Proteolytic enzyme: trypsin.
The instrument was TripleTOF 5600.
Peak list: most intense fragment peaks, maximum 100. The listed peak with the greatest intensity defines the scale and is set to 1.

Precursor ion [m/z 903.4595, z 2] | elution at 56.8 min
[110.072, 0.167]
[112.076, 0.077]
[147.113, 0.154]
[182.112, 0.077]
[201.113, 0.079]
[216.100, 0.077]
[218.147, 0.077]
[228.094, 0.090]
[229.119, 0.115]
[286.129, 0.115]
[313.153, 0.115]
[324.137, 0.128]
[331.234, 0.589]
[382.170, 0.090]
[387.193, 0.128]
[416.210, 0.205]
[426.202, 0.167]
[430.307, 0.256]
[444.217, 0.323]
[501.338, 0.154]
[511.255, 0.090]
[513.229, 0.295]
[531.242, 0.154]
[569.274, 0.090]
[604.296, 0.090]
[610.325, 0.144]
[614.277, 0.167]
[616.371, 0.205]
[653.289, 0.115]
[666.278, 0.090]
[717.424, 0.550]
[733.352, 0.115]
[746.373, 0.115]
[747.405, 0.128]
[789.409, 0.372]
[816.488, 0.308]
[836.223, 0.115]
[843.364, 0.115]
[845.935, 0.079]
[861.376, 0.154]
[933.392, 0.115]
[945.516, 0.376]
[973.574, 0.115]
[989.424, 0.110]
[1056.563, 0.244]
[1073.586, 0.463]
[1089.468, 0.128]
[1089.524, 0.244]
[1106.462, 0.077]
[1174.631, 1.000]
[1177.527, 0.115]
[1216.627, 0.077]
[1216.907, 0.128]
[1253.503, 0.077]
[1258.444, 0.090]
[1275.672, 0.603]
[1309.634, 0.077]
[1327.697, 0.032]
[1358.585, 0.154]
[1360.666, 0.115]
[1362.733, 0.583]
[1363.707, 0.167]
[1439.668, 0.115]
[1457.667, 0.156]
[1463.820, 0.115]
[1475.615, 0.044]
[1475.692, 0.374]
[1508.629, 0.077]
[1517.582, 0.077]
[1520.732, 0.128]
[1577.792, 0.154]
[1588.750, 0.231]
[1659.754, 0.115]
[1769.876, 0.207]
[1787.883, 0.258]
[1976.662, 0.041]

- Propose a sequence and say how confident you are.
    DLGGTSTTQEVTDAVIAK - secure, 99%

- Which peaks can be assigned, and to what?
  147.113 y1, 218.147 y2, 331.234 y3, 430.307 y4, 501.338 y5, 616.371 y6, 717.424 y7, 816.488 y8, 945.516 y9, 1073.586 y10, 1174.631 y11, 1275.672 y12, 1362.733 y13, 1577.792 y16, 789.409 y16++, 845.935 y17++, 229.119 b2, 444.217 b5, 531.242 b6, 1089.524 b11, 1475.692 b15, 1588.750 b16, 1056.563 y10-NH3, 426.202 b5-H2O, 513.229 b6-H2O, 614.277 b7-H2O, 1358.585 b14-H2O, 1457.667 b15-H2O, 216.100 internal GGT